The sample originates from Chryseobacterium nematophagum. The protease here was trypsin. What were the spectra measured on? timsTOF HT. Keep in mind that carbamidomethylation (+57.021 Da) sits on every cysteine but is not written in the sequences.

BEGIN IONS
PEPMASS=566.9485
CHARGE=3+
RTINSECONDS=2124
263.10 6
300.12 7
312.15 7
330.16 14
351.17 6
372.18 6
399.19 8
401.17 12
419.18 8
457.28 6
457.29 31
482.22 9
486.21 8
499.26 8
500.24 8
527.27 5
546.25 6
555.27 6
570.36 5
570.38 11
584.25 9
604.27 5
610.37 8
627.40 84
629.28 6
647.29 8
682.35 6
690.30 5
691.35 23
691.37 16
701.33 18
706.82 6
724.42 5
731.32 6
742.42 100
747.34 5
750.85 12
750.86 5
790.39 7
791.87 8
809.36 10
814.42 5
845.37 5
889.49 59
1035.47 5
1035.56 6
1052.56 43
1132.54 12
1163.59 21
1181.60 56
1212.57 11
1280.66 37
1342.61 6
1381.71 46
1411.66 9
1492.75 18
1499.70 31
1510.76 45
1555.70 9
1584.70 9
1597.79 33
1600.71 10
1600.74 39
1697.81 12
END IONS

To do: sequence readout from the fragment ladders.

The precursor ion at m/z 566.9485 carries charge 3+, so its neutral mass is 1697.824 Da.

Stepping through the y ions from the C-terminus, beginning from water plus a proton (19.018):
y 457.29: +438.27 = a gap of unknown composition
y 570.38: +113.09 = L/I
y 627.40: +57.02 = G
y 742.42: +115.02 = D
y 889.49: +147.07 = F
y 1052.56: +163.07 = Y
y 1181.60: +129.04 = tentatively E
y 1280.66: +99.06 = V
y 1381.71: +101.05 = T
y 1510.76: +129.05 = E
y 1597.79: +87.03 = S
Last y ion to whole peptide (MH+): 101.04 = T

With a proton (1.007) as the starting point, the b ladder from the N-terminus reads:
b 419.18: +418.17 = a gap of unknown composition
b 647.29: +228.11 = maybe D + L/I, or E + V, or M + P; order not shown

Putting the steps together: TSETV(129.04 Da)YFDGL(438.27 Da). This is not a full sequence. Mass does not tell L from I, so L stands for either.

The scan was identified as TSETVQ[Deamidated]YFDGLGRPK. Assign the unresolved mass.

Q[Deamidated] accounts for the 129.04 gap (calc. 129.043).
GRPK accounts for the 438.27 gap (calc. 438.270).
The whole peptide comes to 1697.826 Da, against 1697.824 measured.

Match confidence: 0.99
Ions assigned:
m/z 457.29: y_4
m/z 570.38: y_5
m/z 627.40: y_6
m/z 742.42: y_7
m/z 889.49: y_8
m/z 1052.56: y_9
m/z 1181.60: y_10
m/z 1280.66: y_11
m/z 1381.71: y_12
m/z 691.35: y_12++
m/z 1510.76: y_13
m/z 1597.79: y_14
m/z 419.18: b_4
m/z 647.29: b_6
m/z 610.37: y_6-NH3
m/z 724.42: y_7-H2O
m/z 1163.59: y_10-H2O
m/z 682.35: y_12-H2O++
m/z 1492.75: y_13-H2O
m/z 790.39: y_14-H2O++
m/z 300.12: b_3-H2O
m/z 401.17: b_4-H2O
m/z 500.24: b_5-H2O
m/z 629.28: b_6-H2O
m/z 263.10: int. FD
m/z 312.15: int. ETV-H2O
m/z 330.16: int. ETV